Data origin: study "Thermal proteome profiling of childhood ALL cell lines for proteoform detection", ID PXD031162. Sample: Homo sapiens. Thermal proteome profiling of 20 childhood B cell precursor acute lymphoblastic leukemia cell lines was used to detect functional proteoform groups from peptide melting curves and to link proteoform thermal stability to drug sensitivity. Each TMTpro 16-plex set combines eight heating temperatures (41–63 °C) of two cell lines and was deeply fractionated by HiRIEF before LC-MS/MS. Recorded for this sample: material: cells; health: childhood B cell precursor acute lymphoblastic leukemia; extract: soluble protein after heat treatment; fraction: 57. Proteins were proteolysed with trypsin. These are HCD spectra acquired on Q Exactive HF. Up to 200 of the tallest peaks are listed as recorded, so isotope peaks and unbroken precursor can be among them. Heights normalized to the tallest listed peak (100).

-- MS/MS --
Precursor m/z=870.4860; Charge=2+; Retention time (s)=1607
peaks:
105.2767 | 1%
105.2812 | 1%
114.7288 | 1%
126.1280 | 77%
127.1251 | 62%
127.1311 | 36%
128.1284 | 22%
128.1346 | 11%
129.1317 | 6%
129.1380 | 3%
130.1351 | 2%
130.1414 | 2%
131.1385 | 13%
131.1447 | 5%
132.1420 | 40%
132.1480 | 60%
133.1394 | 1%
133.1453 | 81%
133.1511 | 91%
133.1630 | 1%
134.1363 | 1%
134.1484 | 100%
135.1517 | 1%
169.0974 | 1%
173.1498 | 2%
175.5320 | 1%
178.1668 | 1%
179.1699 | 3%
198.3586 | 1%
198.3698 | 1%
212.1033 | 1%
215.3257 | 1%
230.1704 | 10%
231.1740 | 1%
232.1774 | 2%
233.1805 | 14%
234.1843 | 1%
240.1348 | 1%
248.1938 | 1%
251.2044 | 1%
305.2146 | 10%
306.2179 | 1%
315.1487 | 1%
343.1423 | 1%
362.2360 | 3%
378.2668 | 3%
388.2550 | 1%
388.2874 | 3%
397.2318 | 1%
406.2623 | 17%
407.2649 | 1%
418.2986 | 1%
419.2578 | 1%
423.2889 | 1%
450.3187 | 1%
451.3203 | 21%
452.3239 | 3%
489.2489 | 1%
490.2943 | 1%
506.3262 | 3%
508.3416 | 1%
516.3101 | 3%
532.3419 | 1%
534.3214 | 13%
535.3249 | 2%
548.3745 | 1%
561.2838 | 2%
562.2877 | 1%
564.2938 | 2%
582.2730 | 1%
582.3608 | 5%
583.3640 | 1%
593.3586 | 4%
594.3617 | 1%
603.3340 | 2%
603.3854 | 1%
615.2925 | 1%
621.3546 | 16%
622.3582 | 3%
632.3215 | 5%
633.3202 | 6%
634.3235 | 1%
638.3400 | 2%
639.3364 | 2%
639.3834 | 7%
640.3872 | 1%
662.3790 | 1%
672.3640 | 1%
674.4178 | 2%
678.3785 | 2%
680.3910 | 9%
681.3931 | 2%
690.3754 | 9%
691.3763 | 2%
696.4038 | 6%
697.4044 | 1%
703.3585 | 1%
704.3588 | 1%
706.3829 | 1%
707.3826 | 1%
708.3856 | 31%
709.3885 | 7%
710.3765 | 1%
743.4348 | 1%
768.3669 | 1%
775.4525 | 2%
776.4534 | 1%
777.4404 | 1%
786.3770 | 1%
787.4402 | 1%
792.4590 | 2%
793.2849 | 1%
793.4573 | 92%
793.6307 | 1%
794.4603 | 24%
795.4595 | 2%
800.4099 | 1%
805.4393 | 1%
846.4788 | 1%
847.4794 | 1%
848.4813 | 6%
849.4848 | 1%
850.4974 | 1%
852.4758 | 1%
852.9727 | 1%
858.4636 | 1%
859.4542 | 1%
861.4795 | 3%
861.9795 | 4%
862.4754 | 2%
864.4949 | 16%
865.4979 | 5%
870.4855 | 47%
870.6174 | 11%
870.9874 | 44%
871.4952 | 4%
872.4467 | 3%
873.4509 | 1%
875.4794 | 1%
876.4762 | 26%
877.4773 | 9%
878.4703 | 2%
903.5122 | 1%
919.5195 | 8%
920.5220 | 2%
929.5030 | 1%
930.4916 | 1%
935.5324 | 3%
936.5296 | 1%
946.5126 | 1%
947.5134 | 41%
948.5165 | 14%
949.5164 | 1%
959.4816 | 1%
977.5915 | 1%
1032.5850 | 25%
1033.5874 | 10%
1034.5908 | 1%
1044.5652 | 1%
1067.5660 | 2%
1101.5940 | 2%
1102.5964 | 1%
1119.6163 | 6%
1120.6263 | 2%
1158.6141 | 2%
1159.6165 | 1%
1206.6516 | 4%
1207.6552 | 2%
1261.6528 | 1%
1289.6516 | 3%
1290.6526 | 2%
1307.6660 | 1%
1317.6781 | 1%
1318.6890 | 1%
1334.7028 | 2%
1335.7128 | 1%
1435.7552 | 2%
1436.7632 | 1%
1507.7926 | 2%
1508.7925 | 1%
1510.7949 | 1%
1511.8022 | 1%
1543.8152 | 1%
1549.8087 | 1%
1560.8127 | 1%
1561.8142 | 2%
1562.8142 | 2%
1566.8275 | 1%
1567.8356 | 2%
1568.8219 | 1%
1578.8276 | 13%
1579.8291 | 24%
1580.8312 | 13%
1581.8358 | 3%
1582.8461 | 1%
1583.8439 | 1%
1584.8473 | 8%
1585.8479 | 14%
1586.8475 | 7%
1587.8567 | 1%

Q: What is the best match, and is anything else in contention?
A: {"[+304.2071]-TQSSPAAPGGMK[+304.2071]": 0.99}

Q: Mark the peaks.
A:
reporter 126.1280
reporter 127.1251
reporter 127.1311
reporter 128.1284
reporter 128.1346
reporter 129.1317
reporter 129.1380
reporter 130.1351
reporter 130.1414
reporter 131.1385
reporter 131.1447
reporter 132.1420
reporter 132.1480
reporter 133.1394
reporter 133.1453
reporter 133.1511
reporter 134.1484
reporter 135.1517
int. PA 169.0974
int. PGG 212.1033
int. PAA 240.1348
tag ion 305.2146
tag ion iso1 306.2179
int. PGGM 343.1423
a1 378.2668
b1 406.2623
b1 iso1 407.2649
y1 451.3203
y1 iso1 452.3239
a2 506.3262
b2-H2O 516.3101
b2 534.3214
b2 iso1 535.3249
y2 582.3608
y2 iso1 583.3640
a3 593.3586
a3 iso1 594.3617
b3 621.3546
b3 iso1 622.3582
y3 639.3834
y3 iso1 640.3872
a4 680.3910
a4 iso1 681.3931
b4-H2O 690.3754
b4-H2O iso1 691.3763
y4 696.4038
y4 iso1 697.4044
b4 708.3856
b4 iso1 709.3885
a5 777.4404
y5 793.4573
y5 iso1 794.4603
y5 iso2 795.4595
b5 805.4393
a6 848.4813
a6 iso1 849.4848
b6-H2O 858.4636
b6-NH3 859.4542
parent-H2O^2+ 861.4795
parent-H2O^2+ iso1 861.9795
parent-H2O^2+ iso2 862.4754
y6 864.4949
y6 iso1 865.4979
parent^2+ 870.4855
parent^2+ iso1 870.9874
parent^2+ iso2 871.4952
b6 876.4762
b6 iso1 877.4773
a7 919.5195
a7 iso1 920.5220
b7-H2O 929.5030
b7-NH3 930.4916
y7 935.5324
y7 iso1 936.5296
b7 947.5134
b7 iso1 948.5165
b7 iso2 949.5164
y8 1032.5850
y8 iso1 1033.5874
y8 iso2 1034.5908
b8 1044.5652
b9 1101.5940
b9 iso1 1102.5964
y9 1119.6163
y9 iso1 1120.6263
b10 1158.6141
b10 iso1 1159.6165
y10 1206.6516
y10 iso1 1207.6552
a11 1261.6528
b11 1289.6516
b11 iso1 1290.6526
y11-NH3 1317.6781
y11-NH3 iso1 1318.6890
y11 1334.7028
y11 iso1 1335.7128